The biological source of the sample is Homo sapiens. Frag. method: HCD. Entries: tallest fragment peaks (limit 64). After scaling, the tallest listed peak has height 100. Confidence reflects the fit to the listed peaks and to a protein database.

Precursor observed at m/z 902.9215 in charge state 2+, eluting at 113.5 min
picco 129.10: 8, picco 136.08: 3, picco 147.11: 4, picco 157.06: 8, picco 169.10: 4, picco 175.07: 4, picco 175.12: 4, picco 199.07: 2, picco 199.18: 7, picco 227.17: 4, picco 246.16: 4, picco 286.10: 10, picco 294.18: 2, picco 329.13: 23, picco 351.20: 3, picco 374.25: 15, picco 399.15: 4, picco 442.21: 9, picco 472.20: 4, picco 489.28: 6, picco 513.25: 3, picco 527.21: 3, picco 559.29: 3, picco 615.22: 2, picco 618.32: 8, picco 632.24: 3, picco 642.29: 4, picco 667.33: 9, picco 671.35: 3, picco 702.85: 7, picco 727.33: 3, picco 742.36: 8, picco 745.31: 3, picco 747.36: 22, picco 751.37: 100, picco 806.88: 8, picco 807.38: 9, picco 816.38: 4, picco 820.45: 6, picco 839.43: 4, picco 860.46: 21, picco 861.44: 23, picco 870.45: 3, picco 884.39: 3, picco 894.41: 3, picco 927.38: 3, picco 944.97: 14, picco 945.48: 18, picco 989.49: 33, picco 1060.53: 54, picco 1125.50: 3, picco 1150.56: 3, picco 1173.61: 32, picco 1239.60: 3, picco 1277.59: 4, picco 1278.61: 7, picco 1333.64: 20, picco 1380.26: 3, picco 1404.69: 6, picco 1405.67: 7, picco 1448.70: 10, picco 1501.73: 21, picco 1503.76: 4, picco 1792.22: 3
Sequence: SSEPAC(cam)LAEIEEDKAR
Assignment confidence: 0.99
Competing matches: -
Modifications: carbamidomethylation on C6
Elemental formula: C73H121N21O30S
Calculated mass: 1803.8309 Da
Precursor error: -1.4 ppm
Matched intensity: 73%
Cleavages seen: 14 of 15
Protein match: DNA-dependent protein kinase catalytic subunit (PRKDC, P78527)
Protein positions: 3342-3357
Protein's organism: Homo sapiens
Neutral mass: 1803.828 Da
Order not fixed by the main ion series: none
Fragment annotation:
y1 +R: 175.12
y2 +A: 246.16
y3 +K: 374.25
y4 +D: 489.28
y5 +E: 618.32
y6 +E: 747.36
y7 +I: 860.46
y8 +E: 989.49
y9 +A: 1060.53
y10 +L: 1173.61
y11 +C(cam): 1333.64
y11 2+: 667.33
y12 +A: 1404.69
y12 2+: 702.85
y13 +P: 1501.73
y13 2+: 751.37
b2 +SS: 175.07
b5 +EPA: 472.20
b6 +C(cam): 632.24
b7 +L: 745.31
y13-H2O 2+: 742.36
y14-H2O 2+: 806.88
y14-NH3 2+: 807.38
b2-H2O: 157.06
b3-H2O: 286.10
b9-H2O: 927.38
prec-NH3 2+: 894.41
internal PA: 169.10
internal PAC(cam): 329.13
internal PAC(cam)L: 442.21
internal PAC(cam)LA: 513.25
internal PAC(cam)LAE: 642.29